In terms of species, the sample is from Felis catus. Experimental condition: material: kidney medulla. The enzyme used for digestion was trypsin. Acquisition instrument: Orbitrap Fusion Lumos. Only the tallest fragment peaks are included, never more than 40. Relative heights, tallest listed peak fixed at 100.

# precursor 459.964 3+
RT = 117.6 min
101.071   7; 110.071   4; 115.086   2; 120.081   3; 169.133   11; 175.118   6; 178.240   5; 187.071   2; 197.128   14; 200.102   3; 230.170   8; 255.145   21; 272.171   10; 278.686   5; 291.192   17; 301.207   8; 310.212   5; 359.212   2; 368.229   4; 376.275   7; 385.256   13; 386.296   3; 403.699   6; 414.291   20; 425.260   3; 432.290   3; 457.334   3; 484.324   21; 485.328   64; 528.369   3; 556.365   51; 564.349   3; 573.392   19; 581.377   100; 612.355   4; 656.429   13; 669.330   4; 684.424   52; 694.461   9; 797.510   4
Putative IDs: {"[TMT6plex]-ALAAQLPVLPR": "99%"}
Formula: C61[13C]4H113N16[15N]O15
Calculated monoisotopic mass: 1376.8707 Da
Bond coverage: 10 of 10
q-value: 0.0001
Neutral mass: 1376.870 Da
Order not fixed by the main ion series: none
Ions assigned:
ion	m/z
Q immonium	101.07
internal-PV-CO	169.13
y1	175.12
internal-PV	197.13
internal-AQ	200.10
intact tag	230.17
y2-NH3	255.15
y2	272.17
y5++	291.19
b1	301.21
internal-LPV	310.21
y3-NH3	368.23
y3	385.26
a2	386.30
b2	414.29
a3	457.33
y4	484.32
b3	485.33
a4	528.37
b4	556.37
y5-NH3	564.35
y5	581.38
a5	656.43
b5	684.42
y6	694.46
b6	797.51